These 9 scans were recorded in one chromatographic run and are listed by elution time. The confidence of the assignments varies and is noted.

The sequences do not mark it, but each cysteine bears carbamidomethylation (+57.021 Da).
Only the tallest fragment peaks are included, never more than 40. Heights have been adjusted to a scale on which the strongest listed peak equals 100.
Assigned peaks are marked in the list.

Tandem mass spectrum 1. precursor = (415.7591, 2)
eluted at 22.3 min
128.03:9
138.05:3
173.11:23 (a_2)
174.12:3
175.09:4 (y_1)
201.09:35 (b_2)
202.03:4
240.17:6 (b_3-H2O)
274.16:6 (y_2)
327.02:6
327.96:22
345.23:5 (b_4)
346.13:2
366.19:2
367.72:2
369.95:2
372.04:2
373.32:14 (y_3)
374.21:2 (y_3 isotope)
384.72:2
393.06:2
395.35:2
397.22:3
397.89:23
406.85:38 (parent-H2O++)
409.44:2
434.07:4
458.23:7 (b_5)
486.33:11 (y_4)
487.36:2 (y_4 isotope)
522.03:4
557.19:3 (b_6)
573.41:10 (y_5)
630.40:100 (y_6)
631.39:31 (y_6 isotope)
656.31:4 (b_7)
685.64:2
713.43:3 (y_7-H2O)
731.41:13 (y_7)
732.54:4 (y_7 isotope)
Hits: {"VTGSIVVR": 0.99}

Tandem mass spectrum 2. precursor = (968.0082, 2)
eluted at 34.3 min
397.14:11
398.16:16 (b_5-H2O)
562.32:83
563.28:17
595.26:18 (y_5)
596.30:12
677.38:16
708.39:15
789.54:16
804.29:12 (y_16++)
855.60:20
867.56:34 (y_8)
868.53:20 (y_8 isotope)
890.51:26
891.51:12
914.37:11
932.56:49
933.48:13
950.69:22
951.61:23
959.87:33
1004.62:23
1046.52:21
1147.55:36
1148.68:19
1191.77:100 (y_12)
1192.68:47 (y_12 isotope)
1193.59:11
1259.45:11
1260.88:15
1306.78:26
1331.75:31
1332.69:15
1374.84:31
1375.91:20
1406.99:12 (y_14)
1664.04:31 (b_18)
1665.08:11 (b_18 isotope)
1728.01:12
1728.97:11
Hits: {"GVTASLTNPGGIGTNHSVPR": 0.90}

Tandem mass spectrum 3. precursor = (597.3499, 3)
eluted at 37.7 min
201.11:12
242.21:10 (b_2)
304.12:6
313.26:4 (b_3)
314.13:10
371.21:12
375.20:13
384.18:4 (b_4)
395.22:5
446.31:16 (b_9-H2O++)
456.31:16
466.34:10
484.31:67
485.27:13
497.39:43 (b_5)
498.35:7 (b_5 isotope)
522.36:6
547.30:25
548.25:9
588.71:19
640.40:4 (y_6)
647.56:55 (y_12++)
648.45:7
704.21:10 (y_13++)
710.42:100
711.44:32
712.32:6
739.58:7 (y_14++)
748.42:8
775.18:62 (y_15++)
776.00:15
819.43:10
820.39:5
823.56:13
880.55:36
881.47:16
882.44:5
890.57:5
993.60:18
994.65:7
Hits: {"IKAALPTLTQLHEAGAR": 0.90}

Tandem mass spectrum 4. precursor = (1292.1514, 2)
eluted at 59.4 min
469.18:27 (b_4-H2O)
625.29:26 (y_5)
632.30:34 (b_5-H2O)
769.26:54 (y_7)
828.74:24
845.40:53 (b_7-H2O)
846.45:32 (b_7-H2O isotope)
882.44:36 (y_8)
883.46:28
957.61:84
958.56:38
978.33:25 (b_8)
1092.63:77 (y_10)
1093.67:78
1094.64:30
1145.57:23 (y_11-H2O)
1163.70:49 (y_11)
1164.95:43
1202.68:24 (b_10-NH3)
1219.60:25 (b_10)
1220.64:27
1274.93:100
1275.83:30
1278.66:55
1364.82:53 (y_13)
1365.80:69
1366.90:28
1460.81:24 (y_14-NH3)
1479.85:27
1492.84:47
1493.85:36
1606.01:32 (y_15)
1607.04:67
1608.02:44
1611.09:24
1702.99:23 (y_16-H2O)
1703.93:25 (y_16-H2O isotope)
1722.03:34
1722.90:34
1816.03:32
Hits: {"ETQQYNVDKLSNAPILGSLYSDK": 0.90}

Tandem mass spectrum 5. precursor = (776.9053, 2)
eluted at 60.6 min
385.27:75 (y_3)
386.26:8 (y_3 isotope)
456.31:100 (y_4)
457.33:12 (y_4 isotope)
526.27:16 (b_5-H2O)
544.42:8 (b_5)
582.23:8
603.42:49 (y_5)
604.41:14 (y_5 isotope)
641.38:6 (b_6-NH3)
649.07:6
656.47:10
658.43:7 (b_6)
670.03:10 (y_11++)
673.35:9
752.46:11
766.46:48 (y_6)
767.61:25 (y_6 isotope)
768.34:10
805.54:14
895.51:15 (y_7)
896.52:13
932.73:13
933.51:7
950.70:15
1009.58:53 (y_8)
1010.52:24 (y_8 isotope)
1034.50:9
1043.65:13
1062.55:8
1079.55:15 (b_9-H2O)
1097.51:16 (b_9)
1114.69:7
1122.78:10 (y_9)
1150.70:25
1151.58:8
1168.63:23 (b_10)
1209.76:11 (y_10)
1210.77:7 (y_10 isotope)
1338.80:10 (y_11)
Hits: {"LTESLNEYFAPIR": 0.99}

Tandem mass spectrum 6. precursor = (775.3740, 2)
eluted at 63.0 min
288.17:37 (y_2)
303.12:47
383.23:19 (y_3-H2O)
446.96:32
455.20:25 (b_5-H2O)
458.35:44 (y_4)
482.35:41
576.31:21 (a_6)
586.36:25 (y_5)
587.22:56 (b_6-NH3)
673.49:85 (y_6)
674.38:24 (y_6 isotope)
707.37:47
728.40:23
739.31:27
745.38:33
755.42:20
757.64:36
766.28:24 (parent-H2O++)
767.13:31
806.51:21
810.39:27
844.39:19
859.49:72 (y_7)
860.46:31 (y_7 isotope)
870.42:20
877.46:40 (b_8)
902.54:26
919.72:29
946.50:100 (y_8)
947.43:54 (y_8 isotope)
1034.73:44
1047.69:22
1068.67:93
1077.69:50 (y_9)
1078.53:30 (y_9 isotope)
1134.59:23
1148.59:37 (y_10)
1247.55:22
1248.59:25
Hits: {"DNATAMSWSQGLLR": 0.99}

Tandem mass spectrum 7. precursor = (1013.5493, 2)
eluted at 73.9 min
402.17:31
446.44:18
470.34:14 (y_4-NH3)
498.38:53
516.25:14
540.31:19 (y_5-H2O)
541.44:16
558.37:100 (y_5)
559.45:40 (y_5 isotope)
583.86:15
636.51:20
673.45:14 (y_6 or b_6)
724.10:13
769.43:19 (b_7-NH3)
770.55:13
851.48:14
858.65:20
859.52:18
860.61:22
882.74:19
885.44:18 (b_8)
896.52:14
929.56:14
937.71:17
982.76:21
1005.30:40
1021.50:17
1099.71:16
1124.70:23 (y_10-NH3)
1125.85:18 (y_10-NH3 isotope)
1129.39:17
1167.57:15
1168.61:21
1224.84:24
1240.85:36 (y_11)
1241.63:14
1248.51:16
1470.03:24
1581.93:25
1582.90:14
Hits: {"MNVAEQLVNQLLDAGVRR": 0.60}

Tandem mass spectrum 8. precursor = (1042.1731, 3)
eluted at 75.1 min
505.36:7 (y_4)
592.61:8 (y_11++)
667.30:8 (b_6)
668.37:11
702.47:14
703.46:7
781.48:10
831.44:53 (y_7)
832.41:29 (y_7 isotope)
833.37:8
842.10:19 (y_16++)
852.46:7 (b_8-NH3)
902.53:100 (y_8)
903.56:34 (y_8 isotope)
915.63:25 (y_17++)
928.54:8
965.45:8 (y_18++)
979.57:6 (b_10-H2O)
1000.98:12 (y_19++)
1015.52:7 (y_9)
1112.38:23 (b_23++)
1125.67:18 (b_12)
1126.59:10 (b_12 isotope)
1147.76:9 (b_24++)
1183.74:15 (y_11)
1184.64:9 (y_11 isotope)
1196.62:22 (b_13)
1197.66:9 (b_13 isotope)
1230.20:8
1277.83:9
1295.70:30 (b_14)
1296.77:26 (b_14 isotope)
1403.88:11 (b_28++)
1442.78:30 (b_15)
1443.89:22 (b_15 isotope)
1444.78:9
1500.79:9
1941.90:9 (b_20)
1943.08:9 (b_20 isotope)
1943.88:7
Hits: {"STAFLFSDGAGAAVFGPSEEPAIAPTQWGSR": 0.90}

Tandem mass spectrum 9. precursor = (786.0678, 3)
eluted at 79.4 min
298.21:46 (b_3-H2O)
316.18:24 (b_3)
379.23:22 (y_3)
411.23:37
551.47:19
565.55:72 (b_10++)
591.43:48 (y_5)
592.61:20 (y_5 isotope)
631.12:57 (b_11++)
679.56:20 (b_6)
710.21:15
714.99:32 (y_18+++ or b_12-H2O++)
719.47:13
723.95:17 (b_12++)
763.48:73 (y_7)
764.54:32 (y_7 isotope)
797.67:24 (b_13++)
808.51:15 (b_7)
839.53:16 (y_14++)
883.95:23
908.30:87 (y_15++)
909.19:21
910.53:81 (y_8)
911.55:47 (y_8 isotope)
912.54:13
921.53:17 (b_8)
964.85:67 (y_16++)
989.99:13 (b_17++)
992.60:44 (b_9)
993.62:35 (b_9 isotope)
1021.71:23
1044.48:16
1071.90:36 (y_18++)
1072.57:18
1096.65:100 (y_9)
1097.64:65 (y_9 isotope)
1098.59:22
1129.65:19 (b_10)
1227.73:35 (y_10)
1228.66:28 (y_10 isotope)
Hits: {"DVTILHELAHMWFGDLVTMK": 0.99}

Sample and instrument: The sample comes from Cutibacterium granulosum DSM 20700. The digest was prepared with trypsin. Tandem mass spectra were obtained on Orbitrap Fusion Lumos by means of CID fragmentation. Fragment tolerance: 0.5 m/z.